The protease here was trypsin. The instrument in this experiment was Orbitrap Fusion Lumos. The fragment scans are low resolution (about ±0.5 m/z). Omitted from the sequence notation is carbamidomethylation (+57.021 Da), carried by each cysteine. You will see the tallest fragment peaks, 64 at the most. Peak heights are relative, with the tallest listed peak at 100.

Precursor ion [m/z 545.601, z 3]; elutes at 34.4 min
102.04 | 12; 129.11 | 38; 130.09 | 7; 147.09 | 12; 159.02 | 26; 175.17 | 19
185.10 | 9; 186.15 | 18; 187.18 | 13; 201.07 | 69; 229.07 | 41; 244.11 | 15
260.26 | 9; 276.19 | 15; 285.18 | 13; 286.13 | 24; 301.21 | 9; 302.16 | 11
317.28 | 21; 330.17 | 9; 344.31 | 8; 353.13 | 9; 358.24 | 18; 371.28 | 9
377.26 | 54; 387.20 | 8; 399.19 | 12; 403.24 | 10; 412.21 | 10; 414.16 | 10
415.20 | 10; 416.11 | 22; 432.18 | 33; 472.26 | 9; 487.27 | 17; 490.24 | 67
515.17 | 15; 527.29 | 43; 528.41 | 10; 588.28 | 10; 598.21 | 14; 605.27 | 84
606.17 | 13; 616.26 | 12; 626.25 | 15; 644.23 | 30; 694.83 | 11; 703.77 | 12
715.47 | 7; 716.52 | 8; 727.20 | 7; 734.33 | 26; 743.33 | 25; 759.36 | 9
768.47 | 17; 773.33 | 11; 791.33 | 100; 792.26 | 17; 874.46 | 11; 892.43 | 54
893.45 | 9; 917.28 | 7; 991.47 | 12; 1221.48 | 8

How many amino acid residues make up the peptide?
15 amino acid residues.

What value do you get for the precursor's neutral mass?
The value is 1633.781 Da, the product of (m/z − 1.00728) and 3.

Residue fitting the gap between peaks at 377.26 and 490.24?
Observed difference: 112.98. Matching residue: leucine or isoleucine (L/I). Residue mass: 113.08.

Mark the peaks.
y_1 +R = 175.17; y_2 +T = 276.19; y_3 +T = 377.26; y_4 +L = 490.24; y_5 +D = 605.27; y_6 +E = 734.33; y_7 +G = 791.33; y_8 +T = 892.43; y_9 +V = 991.47; y_11 +DD = 1221.48; y_13^2 +GK = 703.77; y_14^2 +E = 768.47; b_2 +VE = 229.07; b_3 +G = 286.13; b_4 +K = 414.16; b_6 +DD = 644.23; b_7 +V = 743.33; y_4-18 = 472.26; y_5-17 = 588.28; y_6-18 = 716.52; y_7-18 = 773.33; y_7-18^2 = 387.20; y_9-18^2 = 487.27; y_13-18^2 = 694.83; y_14-18^2 = 759.36; b_6-18 = 626.25; a_2 = 201.07; a_6 = 616.26; y_5 M+1 = 606.17; y_7 M+1 = 792.26; y_8 M+1 = 893.45

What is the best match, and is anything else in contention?
1) VEGKDDVTGEDLTTR | 99%

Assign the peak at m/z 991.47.
The peak at m/z 991.47 comes from y_9, that is, the last 9 residues (VTGEDLTTR), charge 1+.

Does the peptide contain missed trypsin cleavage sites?
The chain stayed uncut after K4, which makes 1.

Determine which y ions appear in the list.
y1, y2, y3, y4, y5, y6, y7, y8, y9, y11, y13 and y14.